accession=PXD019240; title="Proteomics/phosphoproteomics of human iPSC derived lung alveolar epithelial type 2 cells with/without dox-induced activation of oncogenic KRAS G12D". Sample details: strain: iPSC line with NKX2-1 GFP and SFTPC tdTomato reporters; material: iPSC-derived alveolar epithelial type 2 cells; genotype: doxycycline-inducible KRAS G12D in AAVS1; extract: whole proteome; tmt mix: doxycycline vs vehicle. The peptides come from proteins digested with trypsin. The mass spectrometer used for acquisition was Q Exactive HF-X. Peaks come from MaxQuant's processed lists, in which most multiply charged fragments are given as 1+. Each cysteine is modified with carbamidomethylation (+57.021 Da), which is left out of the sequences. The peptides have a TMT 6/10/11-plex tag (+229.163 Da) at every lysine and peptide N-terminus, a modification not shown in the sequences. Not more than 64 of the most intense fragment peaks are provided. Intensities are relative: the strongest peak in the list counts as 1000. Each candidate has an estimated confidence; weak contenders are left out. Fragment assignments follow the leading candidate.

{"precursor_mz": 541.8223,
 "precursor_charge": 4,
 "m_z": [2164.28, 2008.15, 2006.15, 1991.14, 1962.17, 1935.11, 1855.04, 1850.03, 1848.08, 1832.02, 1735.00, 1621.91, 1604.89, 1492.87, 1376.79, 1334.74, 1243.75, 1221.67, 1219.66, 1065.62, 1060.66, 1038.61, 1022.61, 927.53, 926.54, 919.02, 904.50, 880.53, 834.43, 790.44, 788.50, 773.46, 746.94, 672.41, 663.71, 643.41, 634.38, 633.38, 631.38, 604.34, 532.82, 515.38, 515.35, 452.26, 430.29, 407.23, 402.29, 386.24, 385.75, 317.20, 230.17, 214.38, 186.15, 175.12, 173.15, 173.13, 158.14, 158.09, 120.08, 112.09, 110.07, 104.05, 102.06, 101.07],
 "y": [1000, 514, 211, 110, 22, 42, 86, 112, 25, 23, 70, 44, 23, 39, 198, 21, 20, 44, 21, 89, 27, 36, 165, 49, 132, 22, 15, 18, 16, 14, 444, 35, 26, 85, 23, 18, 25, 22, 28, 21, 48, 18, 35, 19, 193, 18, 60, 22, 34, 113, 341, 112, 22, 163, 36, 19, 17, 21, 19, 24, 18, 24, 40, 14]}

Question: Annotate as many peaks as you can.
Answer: 175.12 -> y1, 788.50 -> y4, 452.26 -> y5++, 1492.87 -> y8, 746.94 -> y8++, 1621.91 -> y9, 1735.00 -> y10, 1848.08 -> y11, 317.20 -> b1, 430.29 -> b2, 672.41 -> b4, 773.46 -> b5, 904.50 -> b6, 631.38 -> b7++, 1376.79 -> b8, 158.09 -> y1-NH3, 515.35 -> y2-NH3, 643.41 -> y3-NH3, 386.24 -> y4-NH3++, 1604.89 -> y9-NH3, 1243.75 -> b7-H2O, 402.29 -> a2, 515.38 -> a3, 2164.28 -> precursor, 604.34 -> int. MKD, 101.07 -> imm(Q), 102.06 -> imm(E), 104.05 -> imm(M), 112.09 -> imm(R-NH3), 230.17 -> tag ion

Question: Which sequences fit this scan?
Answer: SIIETMKDQQKR
Estimated confidence: almost certain
Also possible: nothing close

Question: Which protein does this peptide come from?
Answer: SH3 domain-containing kinase-binding protein 1 (SH3KBP1, Q96B97), residues 621 to 632.